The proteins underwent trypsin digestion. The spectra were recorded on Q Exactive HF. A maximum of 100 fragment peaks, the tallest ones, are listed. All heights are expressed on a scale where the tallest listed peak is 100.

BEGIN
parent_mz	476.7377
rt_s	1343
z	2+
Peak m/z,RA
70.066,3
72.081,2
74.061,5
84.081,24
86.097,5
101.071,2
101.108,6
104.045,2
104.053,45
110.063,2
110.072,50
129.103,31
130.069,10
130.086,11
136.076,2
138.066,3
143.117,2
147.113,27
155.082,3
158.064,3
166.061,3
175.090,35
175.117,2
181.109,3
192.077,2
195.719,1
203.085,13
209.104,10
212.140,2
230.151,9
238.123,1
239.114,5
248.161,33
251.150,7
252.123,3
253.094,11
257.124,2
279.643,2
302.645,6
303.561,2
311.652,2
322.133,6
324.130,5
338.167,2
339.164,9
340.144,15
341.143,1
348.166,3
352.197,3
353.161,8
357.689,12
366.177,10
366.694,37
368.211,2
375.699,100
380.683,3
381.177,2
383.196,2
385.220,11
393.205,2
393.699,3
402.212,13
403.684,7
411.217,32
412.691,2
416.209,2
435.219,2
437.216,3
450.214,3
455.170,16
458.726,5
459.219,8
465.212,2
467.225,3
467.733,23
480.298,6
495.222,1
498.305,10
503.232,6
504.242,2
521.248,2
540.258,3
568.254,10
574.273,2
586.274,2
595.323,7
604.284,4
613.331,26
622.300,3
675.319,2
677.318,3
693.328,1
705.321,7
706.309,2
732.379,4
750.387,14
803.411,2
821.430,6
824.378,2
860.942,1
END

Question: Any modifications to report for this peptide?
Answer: No, none to report.

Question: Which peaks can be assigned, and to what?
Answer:
147.113,y1+ +K
248.161,y2+ +T
385.220,y3+ +H
498.305,y4+ +I
613.331,y5+ +D
750.387,y6+ +H
375.699,y6++
821.430,y7+ +A
411.217,y7++
203.085,b2+ +MA
340.144,b3+ +H
455.170,b4+ +D
568.254,b5+ +I
705.321,b6+ +H
353.161,b6++
403.684,b7++ +T
129.103,y1-H2O+
130.086,y1-NH3+
230.151,y2-H2O+
480.298,y4-H2O+
595.323,y5-H2O+
732.379,y6-H2O+
366.694,y6-H2O++
803.411,y7-H2O+
402.212,y7-H2O++
322.133,b3-H2O+
175.090,a2+
540.258,a5+
677.318,a6+
467.733,p-H2O++
181.109,int(AH-CO)
209.104,int(AH)
239.114,int(HT)
251.150,int(IH)
253.094,int(HD)
324.130,int(AHD)
352.197,int(IHT)
366.177,int(HDI)
437.216,int(AHDI)
467.225,int(DIHT)
74.061,immonium T
84.081,immonium K-NH3
86.097,immonium L/I
101.108,immonium K
104.053,immonium M
110.072,immonium H

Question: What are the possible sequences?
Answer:
#1 MAHDIHTK (confidence 99%)

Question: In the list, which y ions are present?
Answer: y1, y2, y3, y4, y5, y6 and y7.